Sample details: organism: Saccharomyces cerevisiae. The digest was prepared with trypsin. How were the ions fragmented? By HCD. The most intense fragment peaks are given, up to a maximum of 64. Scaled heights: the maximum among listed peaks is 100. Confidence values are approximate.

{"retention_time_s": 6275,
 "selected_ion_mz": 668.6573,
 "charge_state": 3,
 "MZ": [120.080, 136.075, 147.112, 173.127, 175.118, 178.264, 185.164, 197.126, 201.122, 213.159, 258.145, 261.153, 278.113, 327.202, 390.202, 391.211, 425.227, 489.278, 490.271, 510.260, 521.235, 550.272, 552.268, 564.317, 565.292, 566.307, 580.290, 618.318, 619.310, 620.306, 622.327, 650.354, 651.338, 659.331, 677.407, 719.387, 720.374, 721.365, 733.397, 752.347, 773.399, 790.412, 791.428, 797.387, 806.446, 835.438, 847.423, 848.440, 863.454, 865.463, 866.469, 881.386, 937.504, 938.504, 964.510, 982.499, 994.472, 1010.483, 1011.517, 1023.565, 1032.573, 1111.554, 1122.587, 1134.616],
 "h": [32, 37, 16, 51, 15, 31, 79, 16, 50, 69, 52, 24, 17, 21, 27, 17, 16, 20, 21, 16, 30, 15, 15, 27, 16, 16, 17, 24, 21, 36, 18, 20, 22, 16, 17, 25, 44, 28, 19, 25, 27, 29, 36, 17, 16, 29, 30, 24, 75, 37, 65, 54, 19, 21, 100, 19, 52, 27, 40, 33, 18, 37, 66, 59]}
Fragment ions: 136.075 [immonium Y], 147.112 [y1], 261.153 [y2], 327.202 [NIV internal], 390.202 [y3], 521.235 [y4], 550.272 [b5], 619.310 [b6-H2O], 620.306 [y5], 733.397 [y6], 752.347 [b7], 847.423 [y7], 881.386 [b8], 994.472 [b9], 1010.483 [y8]
Rank 1: HAPMISDEIYNIVMENK (confident)
Modified residues: none
Precursor mass error: +0.4 ppm
Explained intensity: 22%
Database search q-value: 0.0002
Precursor neutral mass: 2002.950 Da
Residues the ladder does not order: H1-I5, S6-D7